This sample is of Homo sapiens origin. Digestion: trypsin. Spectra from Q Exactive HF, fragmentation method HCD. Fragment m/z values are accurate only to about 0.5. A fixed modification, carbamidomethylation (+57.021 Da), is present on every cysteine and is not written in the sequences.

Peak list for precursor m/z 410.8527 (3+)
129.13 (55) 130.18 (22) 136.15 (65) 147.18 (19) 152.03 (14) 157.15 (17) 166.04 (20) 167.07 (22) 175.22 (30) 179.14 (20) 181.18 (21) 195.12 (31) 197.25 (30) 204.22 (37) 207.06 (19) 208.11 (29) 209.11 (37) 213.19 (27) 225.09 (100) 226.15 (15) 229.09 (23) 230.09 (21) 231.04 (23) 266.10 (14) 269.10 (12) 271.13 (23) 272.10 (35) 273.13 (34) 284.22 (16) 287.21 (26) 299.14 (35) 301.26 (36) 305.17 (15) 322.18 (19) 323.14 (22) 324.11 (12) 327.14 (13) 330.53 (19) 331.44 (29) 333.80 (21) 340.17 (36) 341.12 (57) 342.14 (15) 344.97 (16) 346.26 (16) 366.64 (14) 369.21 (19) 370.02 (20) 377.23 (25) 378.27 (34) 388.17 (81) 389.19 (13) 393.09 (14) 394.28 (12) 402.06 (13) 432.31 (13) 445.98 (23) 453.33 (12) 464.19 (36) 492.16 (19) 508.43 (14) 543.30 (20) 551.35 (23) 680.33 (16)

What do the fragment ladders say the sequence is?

Precursor m/z 410.8527, charge 3+, neutral mass 1229.536 Da.

Starting from water plus a proton (19.018), the y series reads from the C-terminus:
y1 147.18: +128.16 = K/Q
y2 204.22: +57.04 = G
y3 341.12: +136.90 = H
y5 543.30: +202.18 = a gap that may be A + M, or D + S, or T + T (this step gives no order)
y6 680.33: +137.03 = H
From the last y ion to the whole peptide (MH+): 550.21 = an unresolved gap

b series, read from the N-terminus, starting from a proton (1.007):
b2 225.09: +224.08 = a gap that may be H + S (this step gives no order)
b3 388.17: +163.08 = Y
b4 551.35: +163.18 = Y

Result: [224.08]YYH[202.18]HG(K/Q), incomplete where a mass is shown.

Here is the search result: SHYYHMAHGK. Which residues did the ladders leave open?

224.08 Da is SH, whose residues add up to 224.091.
202.18 Da is MA, whose residues add up to 202.078.
The whole peptide comes to 1229.540 Da, against 1229.536 measured.

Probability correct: 99%
Explained peaks: [(147.18, "y1 +K"), (204.22, "y2 +G"), (341.12, "y3 +H"), (543.30, "y5 +MA"), (272.10, "y5^2"), (680.33, "y6 +H"), (225.09, "b2 +SH"), (388.17, "b3 +Y"), (551.35, "b4 +Y"), (344.97, "b5^2 +H"), (445.98, "b7^2 +MA"), (129.13, "y1-H2O"), (136.15, "immonium Y"), (389.19, "b3+i")]